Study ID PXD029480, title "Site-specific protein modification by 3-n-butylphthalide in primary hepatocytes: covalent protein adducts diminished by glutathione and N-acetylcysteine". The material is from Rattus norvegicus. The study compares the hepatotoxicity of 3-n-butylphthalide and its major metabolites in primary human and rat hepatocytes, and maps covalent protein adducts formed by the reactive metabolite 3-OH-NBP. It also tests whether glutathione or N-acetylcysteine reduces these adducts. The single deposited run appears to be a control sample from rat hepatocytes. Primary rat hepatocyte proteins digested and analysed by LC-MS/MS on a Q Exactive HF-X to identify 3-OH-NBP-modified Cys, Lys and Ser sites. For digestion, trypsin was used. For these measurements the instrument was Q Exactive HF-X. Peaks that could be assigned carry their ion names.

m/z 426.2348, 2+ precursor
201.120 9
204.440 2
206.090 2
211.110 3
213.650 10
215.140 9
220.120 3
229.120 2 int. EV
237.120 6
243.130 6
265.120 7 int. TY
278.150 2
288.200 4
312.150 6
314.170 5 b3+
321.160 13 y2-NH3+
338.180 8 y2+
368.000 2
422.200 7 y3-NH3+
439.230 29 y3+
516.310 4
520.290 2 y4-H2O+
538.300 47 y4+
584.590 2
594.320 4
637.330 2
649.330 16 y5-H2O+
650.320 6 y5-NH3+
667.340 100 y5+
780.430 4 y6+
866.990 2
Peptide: ALEVTYR [firm, 99%]
Formula: C38H62N10O12; Calculated monoisotopic mass: 850.4549 Da; Error: +0.2 ppm; Observed mass: 850.455 Da